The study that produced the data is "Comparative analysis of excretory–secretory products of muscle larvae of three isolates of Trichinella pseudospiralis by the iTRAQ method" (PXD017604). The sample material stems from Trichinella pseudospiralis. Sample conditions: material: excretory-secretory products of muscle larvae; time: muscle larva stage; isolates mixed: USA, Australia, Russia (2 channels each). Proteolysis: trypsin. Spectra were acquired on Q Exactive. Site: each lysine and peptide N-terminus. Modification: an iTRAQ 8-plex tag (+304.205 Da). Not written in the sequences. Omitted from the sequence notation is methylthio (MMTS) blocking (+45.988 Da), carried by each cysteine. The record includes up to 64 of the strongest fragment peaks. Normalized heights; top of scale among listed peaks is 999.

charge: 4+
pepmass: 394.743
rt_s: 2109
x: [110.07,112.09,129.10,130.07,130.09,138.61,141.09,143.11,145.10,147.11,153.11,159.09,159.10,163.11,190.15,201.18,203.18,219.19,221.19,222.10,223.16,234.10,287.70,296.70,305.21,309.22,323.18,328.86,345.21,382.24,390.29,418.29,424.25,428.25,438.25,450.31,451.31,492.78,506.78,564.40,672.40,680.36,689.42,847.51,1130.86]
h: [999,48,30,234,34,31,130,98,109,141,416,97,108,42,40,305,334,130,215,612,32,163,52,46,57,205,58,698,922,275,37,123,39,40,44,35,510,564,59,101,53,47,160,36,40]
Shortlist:
  IRDWHLK | 0.99
Modifications: only the fixed ones | Formula: C59[13C]14H118N20[15N]2O16 | Explained intensity: 38% | Bonds covered: 6 of 6 | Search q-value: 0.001 | Precursor neutral mass: 1574.943 Da | Order not shown by the fragments: none
Fragment ions: imm(H) = 110.07 | b3²⁺ = 345.21 | y1 = 451.31 | b3 = 689.42 | b1 = 418.29 | y2 = 564.40 | imm(W) = 159.09 | b5²⁺ = 506.78 | tag ion = 305.21 | b3-NH3 = 672.40 | b2²⁺ = 287.70 | imm(R-NH3) = 112.09 | b4²⁺ = 438.25 | a1 = 390.29